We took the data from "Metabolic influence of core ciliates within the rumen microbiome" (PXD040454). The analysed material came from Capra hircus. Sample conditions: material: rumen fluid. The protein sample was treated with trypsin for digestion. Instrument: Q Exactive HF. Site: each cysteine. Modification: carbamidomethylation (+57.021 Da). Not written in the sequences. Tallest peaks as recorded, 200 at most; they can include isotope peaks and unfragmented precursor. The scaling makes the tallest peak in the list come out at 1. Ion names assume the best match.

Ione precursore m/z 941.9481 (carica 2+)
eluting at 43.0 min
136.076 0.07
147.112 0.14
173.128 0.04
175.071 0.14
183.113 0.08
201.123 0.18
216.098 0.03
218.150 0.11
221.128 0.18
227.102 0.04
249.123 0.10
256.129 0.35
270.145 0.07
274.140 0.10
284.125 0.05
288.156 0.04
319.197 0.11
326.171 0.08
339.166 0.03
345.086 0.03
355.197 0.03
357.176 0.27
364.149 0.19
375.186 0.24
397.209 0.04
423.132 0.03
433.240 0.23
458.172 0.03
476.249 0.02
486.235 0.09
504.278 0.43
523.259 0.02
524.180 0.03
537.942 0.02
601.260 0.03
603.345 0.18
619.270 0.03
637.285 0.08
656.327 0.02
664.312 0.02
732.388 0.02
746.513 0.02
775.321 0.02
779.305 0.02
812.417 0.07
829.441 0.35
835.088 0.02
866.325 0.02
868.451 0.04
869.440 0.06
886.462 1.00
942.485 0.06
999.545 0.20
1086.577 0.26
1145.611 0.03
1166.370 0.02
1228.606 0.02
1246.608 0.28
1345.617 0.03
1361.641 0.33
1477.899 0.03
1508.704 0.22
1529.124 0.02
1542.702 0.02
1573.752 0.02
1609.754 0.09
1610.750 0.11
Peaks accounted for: y1 (147.11) | y2 (218.15) | y3 (319.20) | y4 (433.24) | y5 (504.28) | y6 (603.35) | y7 (732.39) | y8 (829.44) | y9 (886.46) | y10 (999.55) | y11 (1086.58) | y12 (1246.61) | y13 (1361.64) | y14 (1508.70) | y15 (1609.75) | b2 (175.07) | b3 (274.14) | b4 (375.19) | b6 (637.29) | y2-17 (201.12) | y8-17 (812.42) | y9-18 (868.45) | y9-17 (869.44) | y12-18 (1228.61) | b3-18 (256.13) | b4-18 (357.18) | b6-18 (619.27) | b7-18 (779.31) | internal-NT (216.10) | internal-TF-28 (221.13) | internal-PE (227.10) | internal-TF (249.12) | internal-SVT-18 (270.15) | internal-GPE (284.13) | internal-SVT (288.16) | internal-PEV (326.17) | internal-SLGP (355.20) | internal-TFD (364.15) | internal-LGPE (397.21) | internal-FDC (423.13) | internal-TFDC (524.18) | y15 iso1 (1610.75)
Best match: SSVTFDCSLGPEVANTAK (confidence 99%)
Modifications: only the fixed ones | Chemical formula: C79H127N21O30S | Monoisotopic mass: 1881.8778 Da | Precursor mass error: +2.0 ppm | Bonds covered: 16 of 17 | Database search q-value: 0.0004 | Residues the ladder does not order: none